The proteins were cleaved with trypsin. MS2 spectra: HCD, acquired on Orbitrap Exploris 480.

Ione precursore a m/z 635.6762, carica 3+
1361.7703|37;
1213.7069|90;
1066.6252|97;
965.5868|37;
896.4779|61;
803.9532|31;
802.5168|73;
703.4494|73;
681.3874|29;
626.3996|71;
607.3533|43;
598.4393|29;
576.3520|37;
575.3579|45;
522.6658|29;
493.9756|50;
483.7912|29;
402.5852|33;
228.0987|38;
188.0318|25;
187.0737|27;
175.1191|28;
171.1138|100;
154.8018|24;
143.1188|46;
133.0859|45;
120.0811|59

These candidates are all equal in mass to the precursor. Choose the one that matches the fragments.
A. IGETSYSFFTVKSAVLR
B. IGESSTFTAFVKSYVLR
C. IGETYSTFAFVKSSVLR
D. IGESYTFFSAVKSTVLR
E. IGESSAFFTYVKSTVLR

The peptide is IGESSAFFTYVKSTVLR (E). The matched b and y ions number 3 for A, 3 for B, 3 for C, 6 for D and 10 for E.

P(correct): 0.99
Annotated peaks:
175.1191 y(1)
575.3579 y(5)
703.4494 y(6)
802.5168 y(7)
965.5868 y(8)
1066.6252 y(9)
1213.7069 y(10)
607.3533 y(10)^2
896.4779 y(16)^2
171.1138 b(2)
143.1188 a(2)
187.0737 int(GE)
120.0811 Imm-F